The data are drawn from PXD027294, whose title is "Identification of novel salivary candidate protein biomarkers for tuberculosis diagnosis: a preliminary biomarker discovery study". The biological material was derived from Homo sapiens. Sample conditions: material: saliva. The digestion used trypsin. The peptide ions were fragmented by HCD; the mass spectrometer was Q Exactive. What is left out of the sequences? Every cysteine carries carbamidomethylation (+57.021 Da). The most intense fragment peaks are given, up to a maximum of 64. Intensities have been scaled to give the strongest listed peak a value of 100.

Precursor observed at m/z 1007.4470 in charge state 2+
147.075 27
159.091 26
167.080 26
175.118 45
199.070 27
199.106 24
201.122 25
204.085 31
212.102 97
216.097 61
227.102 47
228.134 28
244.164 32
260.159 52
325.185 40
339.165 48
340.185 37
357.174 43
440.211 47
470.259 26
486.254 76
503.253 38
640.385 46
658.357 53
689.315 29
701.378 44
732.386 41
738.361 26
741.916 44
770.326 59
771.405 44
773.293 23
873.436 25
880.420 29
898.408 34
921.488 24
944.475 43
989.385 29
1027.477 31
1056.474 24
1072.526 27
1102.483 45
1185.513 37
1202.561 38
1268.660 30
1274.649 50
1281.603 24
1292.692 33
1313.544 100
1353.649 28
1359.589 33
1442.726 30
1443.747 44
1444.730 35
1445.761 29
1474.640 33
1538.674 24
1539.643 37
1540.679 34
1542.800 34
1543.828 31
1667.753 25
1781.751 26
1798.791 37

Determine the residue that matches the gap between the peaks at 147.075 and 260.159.
Gap of 113.084 observed, consistent with residue mass 113.084 for leucine or isoleucine (L/I).

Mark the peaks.
147.075: y1 +Q, 260.159: y2 +L, 486.254: y4 +PE, 880.420: y7 +HEQ, 1027.477: y8 +F, 1359.589: y11 +TCA, 1474.640: y12 +D, 1798.791: y15 +PNL, 216.097: b2 +SQ, 1781.751: y15-NH3, 199.070: b2-NH3

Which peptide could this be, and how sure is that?
1. SQPNLDTCAFHEQPELQ (fairly high, 90%)